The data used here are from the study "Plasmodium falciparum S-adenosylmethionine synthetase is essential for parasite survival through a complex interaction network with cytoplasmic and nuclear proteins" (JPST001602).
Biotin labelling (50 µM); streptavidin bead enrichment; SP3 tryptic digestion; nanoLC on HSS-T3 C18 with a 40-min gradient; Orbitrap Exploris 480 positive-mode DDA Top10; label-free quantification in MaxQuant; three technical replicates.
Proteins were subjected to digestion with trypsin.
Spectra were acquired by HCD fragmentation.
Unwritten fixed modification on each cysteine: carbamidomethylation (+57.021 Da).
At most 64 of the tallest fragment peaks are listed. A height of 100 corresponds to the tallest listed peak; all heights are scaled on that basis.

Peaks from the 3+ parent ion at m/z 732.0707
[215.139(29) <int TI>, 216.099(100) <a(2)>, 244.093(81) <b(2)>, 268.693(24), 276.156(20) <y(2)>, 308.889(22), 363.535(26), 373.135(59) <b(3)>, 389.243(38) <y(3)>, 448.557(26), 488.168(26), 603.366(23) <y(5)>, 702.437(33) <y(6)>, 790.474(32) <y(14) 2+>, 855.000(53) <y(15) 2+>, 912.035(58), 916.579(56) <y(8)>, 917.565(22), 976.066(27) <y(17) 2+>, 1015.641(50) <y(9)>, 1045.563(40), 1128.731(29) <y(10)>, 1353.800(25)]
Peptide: NEELENISHLVTIVTILEK [firm, 99%]
Modifications: none
Chemical formula: C97H164N24O33
Calculated mass: 2193.1893 Da
Explained intensity: 70%
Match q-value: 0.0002
Order taken from the database: N1-E2, N6-H9, T12-I13, T15-I16, E18-K19